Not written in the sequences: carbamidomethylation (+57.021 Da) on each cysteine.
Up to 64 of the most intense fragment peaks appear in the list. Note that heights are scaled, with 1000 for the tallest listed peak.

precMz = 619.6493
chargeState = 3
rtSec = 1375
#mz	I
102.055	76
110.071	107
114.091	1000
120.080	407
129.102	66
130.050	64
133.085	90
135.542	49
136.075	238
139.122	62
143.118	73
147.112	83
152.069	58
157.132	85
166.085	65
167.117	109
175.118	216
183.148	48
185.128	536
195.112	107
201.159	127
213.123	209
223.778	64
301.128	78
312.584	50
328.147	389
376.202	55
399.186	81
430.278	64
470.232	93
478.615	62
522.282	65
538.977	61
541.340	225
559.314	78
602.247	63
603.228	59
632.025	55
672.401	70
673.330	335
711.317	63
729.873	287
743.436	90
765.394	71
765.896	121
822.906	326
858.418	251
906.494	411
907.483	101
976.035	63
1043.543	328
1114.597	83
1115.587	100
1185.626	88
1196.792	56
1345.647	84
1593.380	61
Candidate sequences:
* [Acetyl]-VADAICAAHYALEAALR (confidence 80%)
Explained peaks: a1+ (114.091); a2+ (185.128); y8+ (906.494); b3+ (328.147); y12++ (673.330); y9+ (1043.543); y15++ (822.906); y13++ (729.873); y16++ (858.418); imm. Y (136.075); y1+ (175.118); b2+ (213.123); y14++ 13C (765.896); b2-H2O+ (195.112); imm. H (110.071); y7+ (743.436); y11+ (1185.626); y12+ (1345.647); y10+ (1114.597); b4+ (399.186); y5+ (559.314); internal HY (301.128); imm. E (102.055); y14++ (765.394); y6+ (672.401); y9++ (522.282); y4+ (430.278)

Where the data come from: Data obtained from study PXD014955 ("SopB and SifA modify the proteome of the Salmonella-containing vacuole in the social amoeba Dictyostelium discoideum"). Species listed for the study: Dictyostelium discoideum and Salmonella enterica subsp. enterica serovar Typhimurium str. 14028S. Digestion was done with trypsin. Acquisition: HCD on Q Exactive.